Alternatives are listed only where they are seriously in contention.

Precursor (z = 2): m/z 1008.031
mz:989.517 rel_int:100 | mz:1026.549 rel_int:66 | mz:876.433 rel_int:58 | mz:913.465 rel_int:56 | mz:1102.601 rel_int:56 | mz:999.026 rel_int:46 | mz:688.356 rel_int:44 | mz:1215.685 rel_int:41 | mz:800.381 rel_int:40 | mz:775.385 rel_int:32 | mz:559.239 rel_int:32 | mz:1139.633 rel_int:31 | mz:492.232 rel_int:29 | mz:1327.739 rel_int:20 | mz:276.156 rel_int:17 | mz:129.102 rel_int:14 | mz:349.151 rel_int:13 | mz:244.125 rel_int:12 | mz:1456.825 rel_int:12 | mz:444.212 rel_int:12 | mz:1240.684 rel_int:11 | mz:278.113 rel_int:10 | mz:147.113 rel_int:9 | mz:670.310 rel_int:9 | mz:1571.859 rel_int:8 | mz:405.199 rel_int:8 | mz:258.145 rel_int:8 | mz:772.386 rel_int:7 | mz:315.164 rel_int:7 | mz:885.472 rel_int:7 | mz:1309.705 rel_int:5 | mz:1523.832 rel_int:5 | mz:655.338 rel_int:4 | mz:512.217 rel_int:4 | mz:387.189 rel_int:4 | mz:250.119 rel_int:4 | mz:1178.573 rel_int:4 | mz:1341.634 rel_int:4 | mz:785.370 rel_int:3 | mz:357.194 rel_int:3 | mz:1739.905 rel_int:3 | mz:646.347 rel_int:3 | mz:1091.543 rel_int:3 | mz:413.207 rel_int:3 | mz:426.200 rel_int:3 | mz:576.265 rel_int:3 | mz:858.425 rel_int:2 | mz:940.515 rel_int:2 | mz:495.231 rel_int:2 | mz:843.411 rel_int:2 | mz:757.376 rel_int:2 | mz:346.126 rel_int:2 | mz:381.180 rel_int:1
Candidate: KDAEDQLLIITSPVSEEK (near certain)
PTMs: none | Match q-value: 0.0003 | Protein match: KASH domain-containing protein (HPBE_LOCUS4197, A0A3P8AH06) | Residues: 1026-1043 | Species: Heligmosomoides polygyrus | Neutral mass: 2014.047 Da | Order not shown by the fragments: K1-A3, Q6-L7, P13-V14
What each peak is:
- y1-H2O, 129.10
- y1, 147.11
- y2-H2O, 258.15
- y2, 276.16
- b3, 315.16
- internal-SEE, 346.13
- y3-H2O, 387.19
- y3, 405.20
- internal-PVSE, 413.21
- b4-H2O, 426.20
- b4, 444.21
- y4, 492.23
- b5, 559.24
- y6, 688.36
- y7-H2O, 757.38
- a7, 772.39
- y7, 775.39
- b7, 800.38
- y8-H2O, 858.43
- y8, 876.43
- a8, 885.47
- b8, 913.47
- y9, 989.52
- prec-H2O++, 999.03
- b9, 1026.55
- y10, 1102.60
- b10, 1139.63
- y11, 1215.69
- b11, 1240.68
- b12-H2O, 1309.71
- y13, 1456.83
- b14, 1523.83
- y14, 1571.86
- b16, 1739.91

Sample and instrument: Sample from Heligmosomoides polygyrus bakeri. Recorded for this sample: material: excretory-secretory products; time: L4 stage (6 days post infection). Enzyme used for proteolysis: trypsin. MS instrument: LTQ Orbitrap Elite.